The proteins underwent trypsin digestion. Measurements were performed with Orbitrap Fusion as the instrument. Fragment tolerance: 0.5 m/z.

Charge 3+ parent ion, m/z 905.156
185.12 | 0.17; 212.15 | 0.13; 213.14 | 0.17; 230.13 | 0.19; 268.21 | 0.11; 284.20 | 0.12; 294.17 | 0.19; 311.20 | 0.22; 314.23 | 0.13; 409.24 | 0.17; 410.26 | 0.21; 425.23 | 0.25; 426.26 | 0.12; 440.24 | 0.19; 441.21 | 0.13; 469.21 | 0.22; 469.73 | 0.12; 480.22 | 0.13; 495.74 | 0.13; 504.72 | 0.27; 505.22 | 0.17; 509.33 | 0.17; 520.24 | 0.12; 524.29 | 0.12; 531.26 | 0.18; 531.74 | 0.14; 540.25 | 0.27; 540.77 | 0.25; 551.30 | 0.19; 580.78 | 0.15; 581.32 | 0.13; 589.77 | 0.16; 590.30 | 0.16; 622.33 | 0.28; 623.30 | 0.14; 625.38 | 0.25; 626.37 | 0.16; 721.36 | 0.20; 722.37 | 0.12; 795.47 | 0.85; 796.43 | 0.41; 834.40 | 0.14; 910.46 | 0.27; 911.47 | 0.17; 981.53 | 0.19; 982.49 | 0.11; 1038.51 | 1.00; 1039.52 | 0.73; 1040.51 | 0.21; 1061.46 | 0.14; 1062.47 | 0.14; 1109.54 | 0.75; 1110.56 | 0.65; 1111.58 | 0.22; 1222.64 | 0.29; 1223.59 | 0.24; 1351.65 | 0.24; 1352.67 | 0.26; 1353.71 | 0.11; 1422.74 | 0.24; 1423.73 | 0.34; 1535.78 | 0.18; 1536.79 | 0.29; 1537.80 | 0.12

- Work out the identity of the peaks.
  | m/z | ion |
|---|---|
| 1038.51 | y10 |
| 795.47 | y7 |
| 1109.54 | y11 |
| 1039.52 | y10+i |
| 1110.56 | y11+i |
| 796.43 | y7+i |
| 1222.64 | y12 |
| 910.46 | y8 |
| 625.38 | y5 |
| 425.23 | y3 |
| 1351.65 | y13 |
| 1422.74 | y14 |
| 1223.59 | y12+i |
| 311.20 | b3-H2O |
| 721.36 | y6-NH3 |
| 440.24 | b4-H2O |
| 981.53 | y9 |
| 230.13 | b2 |
| 1535.78 | y15 |
| 213.14 | y3^2 or b2-NH3 |
| 911.47 | y8+i |
| 1061.46 | b11-H2O |
| 212.15 | b2-H2O |
| 524.29 | y4 |
| 722.37 | y6-NH3+i |
| 982.49 | y9+i |

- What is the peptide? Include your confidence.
  1) QTVEPDPVAAAVLAELAGADGITVHLR - secure

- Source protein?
  Pyridoxine 5'-phosphate synthase (pdxJ, Q10X41), residues 19 to 45.

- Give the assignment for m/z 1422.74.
  The ion observed at m/z 1422.74 is y14. It represents the last 14 residues (AELAGADGITVHLR), charge 1+.

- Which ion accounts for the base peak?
  m/z 1038.51 is labelled y10, which refers to the last 10 residues (GADGITVHLR), charge 1+.